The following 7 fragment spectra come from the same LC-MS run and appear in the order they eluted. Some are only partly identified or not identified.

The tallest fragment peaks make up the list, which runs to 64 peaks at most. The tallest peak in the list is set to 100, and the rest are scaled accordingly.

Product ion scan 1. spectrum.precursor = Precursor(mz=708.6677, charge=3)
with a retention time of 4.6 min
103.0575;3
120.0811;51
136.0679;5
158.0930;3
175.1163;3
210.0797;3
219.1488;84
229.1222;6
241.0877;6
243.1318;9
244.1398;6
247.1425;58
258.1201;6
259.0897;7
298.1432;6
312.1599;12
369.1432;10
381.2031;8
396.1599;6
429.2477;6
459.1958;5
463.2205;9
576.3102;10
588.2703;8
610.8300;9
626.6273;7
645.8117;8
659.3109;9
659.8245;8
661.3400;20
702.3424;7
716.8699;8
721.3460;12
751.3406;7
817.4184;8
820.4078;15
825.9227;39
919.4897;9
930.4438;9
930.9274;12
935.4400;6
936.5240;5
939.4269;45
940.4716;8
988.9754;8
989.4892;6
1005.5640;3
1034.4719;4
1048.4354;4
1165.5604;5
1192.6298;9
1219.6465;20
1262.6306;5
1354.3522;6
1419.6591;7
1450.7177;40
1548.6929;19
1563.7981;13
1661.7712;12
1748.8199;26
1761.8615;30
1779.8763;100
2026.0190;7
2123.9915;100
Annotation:
- y1, 175.1163
- y9, 1034.4719
- y11 2+, 645.8117
- y12, 1419.6591
- y13, 1548.6929
- y14, 1661.7712
- y15, 1748.8199
- y16 2+, 939.4269
- y16 3+, 626.6273
- y17 2+, 988.9754
- b2, 247.1425
- b4, 463.2205
- b5, 576.3102
- y1-NH3, 158.0930
- y2-H3PO4, 244.1398
- y3-H3PO4, 381.2031
- y9-H3PO4, 936.5240
- y11-H3PO4, 1192.6298
- y12-H3PO4 2+, 661.3400
- y13-H3PO4, 1450.7177
- y14-H3PO4, 1563.7981
- y15-H3PO4 2+, 825.9227
- y16-H3PO4, 1779.8763
- y16-NH3 2+, 930.9274
- a2, 219.1488
- prec, 2123.9915
- imm. F, 120.0811
Suggested sequence: FVESLEEQQVVSGGRHS[Phospho]R
Estimated confidence: 95%
Alternative assignments: FVESLEEQQVVS[Phospho]GGRHSR [5%]
Too few site-determining ions to place the modification firmly.

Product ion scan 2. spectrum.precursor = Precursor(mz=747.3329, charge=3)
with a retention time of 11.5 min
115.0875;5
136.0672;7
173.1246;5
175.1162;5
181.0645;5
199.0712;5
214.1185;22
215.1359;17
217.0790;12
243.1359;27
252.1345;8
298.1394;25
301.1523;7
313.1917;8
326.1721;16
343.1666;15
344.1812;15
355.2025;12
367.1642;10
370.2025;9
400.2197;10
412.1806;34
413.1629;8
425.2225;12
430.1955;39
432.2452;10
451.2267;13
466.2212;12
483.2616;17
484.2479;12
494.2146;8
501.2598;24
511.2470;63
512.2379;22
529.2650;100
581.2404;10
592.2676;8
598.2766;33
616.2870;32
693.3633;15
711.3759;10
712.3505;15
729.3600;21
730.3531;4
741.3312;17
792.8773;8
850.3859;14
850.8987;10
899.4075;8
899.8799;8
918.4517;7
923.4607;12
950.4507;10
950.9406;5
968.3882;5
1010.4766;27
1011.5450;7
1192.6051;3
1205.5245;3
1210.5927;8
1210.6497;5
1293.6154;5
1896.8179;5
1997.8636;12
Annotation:
- y1, 175.1162
- y3, 451.2267
- y5, 693.3633
- y7, 923.4607
- y8, 1010.4766
- y10, 1210.5927
- y16, 1896.8179
- y17, 1997.8636
- b2, 243.1359
- b3, 344.1812
- y10-H2O, 1192.6051
- y14-H3PO4 2+, 792.8773
- y15-H3PO4 2+, 850.3859
- y17-H3PO4 2+, 950.4507
- b3-H2O, 326.1721
- a2, 215.1359
- prec-H2O 3+, 741.3312
Suggested sequence: LETVDS[Phospho]GTM[Oxidation]SISTENKFER
Estimated confidence: 65%
Alternative assignments: LETVDSGT[Phospho]M[Oxidation]SISTENKFER [20%]; LETVDSGTM[Oxidation]S[Phospho]ISTENKFER [10%]
Too few site-determining ions to place the modification firmly.

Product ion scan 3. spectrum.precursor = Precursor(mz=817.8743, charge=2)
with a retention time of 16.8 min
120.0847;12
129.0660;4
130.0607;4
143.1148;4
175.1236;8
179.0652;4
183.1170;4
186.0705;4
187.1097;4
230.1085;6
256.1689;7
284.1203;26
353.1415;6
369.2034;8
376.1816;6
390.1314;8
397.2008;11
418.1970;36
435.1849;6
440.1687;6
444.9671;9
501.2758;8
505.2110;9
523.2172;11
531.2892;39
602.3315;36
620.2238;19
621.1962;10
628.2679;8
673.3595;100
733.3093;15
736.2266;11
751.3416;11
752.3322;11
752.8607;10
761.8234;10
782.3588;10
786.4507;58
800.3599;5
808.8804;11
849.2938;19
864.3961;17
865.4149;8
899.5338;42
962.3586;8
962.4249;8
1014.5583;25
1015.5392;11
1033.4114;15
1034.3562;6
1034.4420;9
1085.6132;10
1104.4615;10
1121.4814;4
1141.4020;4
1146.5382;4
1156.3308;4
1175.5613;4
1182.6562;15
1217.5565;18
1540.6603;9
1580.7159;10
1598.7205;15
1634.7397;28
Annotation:
- y3, 418.1970
- y4, 531.2892
- y5, 602.3315
- y6, 673.3595
- y7, 786.4507
- y8, 899.5338
- y9, 1014.5583
- y10, 1085.6132
- y11, 1182.6562
- b6, 621.1962
- b7, 736.2266
- b8, 849.2938
- b10, 1033.4114
- b11, 1104.4615
- b12, 1217.5565
- b6-H3PO4, 523.2172
- b9-H3PO4, 864.3961
- prec-H2O 2+, 808.8804
- prec, 1634.7397
- internal-LAA, 256.1689
Suggested sequence: [Gln->pyro-Glu]-QSSS[Phospho]PADLLAAINER
Estimated confidence: 85%
Alternative assignments: [Gln->pyro-Glu]-QSS[Phospho]SPADLLAAINER [10%]; [Gln->pyro-Glu]-QS[Phospho]SSPADLLAAINER [5%]
Too few site-determining ions to place the modification firmly.

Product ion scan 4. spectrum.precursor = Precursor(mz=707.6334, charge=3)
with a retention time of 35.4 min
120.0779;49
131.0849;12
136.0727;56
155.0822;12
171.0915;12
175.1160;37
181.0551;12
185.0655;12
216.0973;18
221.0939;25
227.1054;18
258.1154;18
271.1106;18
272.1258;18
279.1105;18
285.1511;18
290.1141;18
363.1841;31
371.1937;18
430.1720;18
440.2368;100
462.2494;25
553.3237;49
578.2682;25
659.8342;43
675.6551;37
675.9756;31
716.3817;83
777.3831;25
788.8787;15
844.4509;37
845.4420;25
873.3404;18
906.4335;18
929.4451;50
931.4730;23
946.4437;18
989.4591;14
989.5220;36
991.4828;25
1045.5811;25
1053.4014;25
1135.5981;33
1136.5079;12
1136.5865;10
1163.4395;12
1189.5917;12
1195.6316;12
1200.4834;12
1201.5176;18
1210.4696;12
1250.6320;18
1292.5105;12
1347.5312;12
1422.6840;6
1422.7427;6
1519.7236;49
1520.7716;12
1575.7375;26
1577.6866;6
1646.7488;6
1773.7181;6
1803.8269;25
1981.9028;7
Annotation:
- y1, 175.1160
- y3, 440.2368
- y4, 553.3237
- y5, 716.3817
- y6, 844.4509
- y7, 931.4730
- y14, 1575.7375
- b2, 221.0939
- b3-H3PO4, 290.1141
- internal-GTG, 216.0973
- imm. F, 120.0779
Suggested sequence: YGS[Phospho]GTGPGDNFGSQYLHQR
Estimated confidence: 75%
Alternative assignments: YGSGT[Phospho]GPGDNFGSQYLHQR [20%]
Too few site-determining ions to place the modification firmly.

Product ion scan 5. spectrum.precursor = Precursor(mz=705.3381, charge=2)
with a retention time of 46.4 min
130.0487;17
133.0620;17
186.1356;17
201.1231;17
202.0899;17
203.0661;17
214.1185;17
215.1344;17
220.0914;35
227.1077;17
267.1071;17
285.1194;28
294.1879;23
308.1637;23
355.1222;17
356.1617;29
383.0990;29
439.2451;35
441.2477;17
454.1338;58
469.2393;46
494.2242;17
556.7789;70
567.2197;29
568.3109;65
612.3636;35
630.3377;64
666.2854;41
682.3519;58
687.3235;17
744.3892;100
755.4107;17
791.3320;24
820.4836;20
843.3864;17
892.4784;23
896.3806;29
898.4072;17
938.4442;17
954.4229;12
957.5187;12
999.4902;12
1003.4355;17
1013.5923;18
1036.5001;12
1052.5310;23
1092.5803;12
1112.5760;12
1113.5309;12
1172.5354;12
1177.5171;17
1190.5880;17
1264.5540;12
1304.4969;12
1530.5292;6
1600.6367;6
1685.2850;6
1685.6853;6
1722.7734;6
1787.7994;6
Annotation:
- y1, 133.0620
- y2, 220.0914
- y6, 630.3377
- y7, 744.3892
- b3, 383.0990
- b4, 454.1338
- b5, 567.2197
- b6, 666.2854
- b11, 1190.5880
- y2-NH3, 203.0661
- b3-H3PO4, 285.1194
- b4-H3PO4, 356.1617
- b5-H3PO4, 469.2393
- b6-H3PO4, 568.3109
- b7-H3PO4, 682.3519
- b9-H3PO4, 892.4784
- internal-TV, 201.1231
- internal-VN, 214.1185
Suggested sequence: SS[Phospho]QALVNPITVSN
Estimated confidence: 50%
Alternative assignments: S[Phospho]SQALVNPITVSN [45%]
Too few site-determining ions to place the modification firmly.

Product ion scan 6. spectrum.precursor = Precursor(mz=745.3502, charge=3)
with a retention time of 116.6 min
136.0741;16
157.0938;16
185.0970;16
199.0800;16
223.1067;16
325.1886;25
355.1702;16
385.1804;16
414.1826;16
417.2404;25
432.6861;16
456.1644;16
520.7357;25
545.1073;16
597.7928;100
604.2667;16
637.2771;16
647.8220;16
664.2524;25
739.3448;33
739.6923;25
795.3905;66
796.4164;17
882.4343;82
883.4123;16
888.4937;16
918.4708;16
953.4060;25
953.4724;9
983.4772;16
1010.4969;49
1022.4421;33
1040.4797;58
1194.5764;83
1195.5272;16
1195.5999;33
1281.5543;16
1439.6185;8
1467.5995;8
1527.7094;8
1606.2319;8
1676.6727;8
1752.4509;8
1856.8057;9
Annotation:
- y3, 417.2404
- y6, 795.3905
- y7, 882.4343
- y8, 1010.4969
- y10, 1194.5764
- y10 2+, 597.7928
- b11, 1040.4797
- b11 2+, 520.7357
- b15, 1439.6185
- b11-H2O, 1022.4421
- prec-H2O 3+, 739.3448
- imm. Y, 136.0741
Suggested sequence: ETGHADAISASPSQSSYQELR
Estimated confidence: 90%

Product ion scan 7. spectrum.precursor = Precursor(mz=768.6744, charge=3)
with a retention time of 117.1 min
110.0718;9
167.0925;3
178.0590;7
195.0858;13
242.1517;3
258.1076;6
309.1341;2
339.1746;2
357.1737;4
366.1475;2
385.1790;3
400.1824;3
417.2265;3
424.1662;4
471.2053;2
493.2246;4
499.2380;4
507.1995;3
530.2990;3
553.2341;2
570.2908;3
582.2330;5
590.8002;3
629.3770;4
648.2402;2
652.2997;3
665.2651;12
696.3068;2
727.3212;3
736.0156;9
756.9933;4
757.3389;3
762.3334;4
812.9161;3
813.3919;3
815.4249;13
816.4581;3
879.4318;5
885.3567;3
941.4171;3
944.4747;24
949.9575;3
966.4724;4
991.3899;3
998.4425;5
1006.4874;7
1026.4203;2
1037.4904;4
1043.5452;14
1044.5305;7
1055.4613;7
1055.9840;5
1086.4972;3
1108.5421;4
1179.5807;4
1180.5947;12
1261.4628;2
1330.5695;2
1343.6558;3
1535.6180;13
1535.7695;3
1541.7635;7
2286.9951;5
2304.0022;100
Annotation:
- y3, 417.2265
- y4, 530.2990
- y5, 629.3770
- y7, 815.4249
- y8, 944.4747
- y9, 1043.5452
- y10, 1180.5947
- y10 2+, 590.8002
- y11, 1343.6558
- y13, 1541.7635
- y17 2+, 998.4425
- y18 2+, 1055.4613
- b2, 195.0858
- b3, 309.1341
- b6, 582.2330
- b11, 1261.4628
- y14-H3PO4 2+, 812.9161
- y18-H3PO4 2+, 1006.4874
- b5-H2O, 507.1995
- b7-H3PO4, 665.2651
- b10-H3PO4, 1026.4203
- b13-H3PO4 2+, 696.3068
- a2, 167.0925
- prec-H3PO4 3+, 736.0156
- prec, 2304.0022
- imm. H, 110.0718
Suggested sequence: GHNDTGT[Phospho]PTYHVEGEVIQNR
Estimated confidence: 95%

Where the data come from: Experimental condition: organism: Physcomitrella patens. Proteins were digested with trypsin. Mass spectrometer: TripleTOF 5600.